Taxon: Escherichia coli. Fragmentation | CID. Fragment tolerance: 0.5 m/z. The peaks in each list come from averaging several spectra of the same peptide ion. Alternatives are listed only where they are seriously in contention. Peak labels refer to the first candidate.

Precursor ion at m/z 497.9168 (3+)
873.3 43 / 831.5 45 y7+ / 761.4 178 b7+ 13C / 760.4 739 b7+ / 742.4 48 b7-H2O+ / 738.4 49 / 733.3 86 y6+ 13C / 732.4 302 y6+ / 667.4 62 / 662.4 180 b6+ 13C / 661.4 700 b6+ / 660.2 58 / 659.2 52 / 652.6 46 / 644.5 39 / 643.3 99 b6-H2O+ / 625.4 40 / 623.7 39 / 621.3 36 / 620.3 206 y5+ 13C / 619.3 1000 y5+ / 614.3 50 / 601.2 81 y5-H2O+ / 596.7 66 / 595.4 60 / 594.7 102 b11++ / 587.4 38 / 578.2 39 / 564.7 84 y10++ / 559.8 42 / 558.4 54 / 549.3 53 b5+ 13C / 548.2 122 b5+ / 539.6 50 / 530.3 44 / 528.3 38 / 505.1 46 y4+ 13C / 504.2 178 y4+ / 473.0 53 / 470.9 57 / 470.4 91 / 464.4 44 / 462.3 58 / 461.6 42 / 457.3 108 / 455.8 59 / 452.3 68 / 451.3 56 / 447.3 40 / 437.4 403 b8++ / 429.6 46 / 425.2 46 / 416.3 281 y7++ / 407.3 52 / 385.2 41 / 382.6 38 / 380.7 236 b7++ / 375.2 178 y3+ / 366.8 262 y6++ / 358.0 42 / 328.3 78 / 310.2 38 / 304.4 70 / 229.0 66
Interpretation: M(+15.99)SEIAIVLDEAER 99%
Mods: oxidation on M1; Formula: C62H106N16O24S; Calculated monoisotopic mass: 1490.7287 Da; Protein: Biosynthetic arginine decarboxylase (speA, P21170); Position in protein: 200-212; Order taken from the database: M1-E3, I4-A5, E12-R13